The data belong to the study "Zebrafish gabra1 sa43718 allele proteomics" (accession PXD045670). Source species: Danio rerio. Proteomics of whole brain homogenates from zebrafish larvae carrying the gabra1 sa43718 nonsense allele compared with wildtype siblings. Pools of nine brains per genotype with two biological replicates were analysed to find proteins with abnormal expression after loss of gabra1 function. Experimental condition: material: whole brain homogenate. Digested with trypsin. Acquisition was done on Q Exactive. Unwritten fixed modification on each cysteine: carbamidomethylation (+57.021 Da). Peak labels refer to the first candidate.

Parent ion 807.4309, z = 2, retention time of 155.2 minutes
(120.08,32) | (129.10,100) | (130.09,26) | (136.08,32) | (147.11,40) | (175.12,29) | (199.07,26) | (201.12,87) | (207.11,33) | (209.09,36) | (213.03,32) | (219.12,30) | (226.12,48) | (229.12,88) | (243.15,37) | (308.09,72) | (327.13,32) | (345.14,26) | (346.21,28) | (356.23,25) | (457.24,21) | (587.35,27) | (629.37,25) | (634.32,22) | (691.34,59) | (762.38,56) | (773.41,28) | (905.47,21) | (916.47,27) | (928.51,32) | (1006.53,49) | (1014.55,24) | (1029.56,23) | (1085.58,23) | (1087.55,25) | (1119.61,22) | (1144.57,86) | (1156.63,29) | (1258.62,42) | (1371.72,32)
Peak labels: 129.10 y1-H2O+, 130.09 y1-NH3+, 147.11 y1+, 201.12 y2-NH3+, 226.12 b2-NH3+, 243.15 b2+, 346.21 y3+, 356.23 b3+, 457.24 y4-NH3+, 587.35 y5+, 916.47 y8+, 1029.56 y9+, 1144.57 y10+, 1258.62 y11+, 1371.72 y12+
Assignment: NKLNDLEEALQQAK (0.90)
Chemical formula: C68H116N20O25; Calculated monoisotopic mass: 1612.8420 Da; Mass error: +3.2 ppm; Cleavages seen: 8 of 13; Measured neutral mass: 1612.847 Da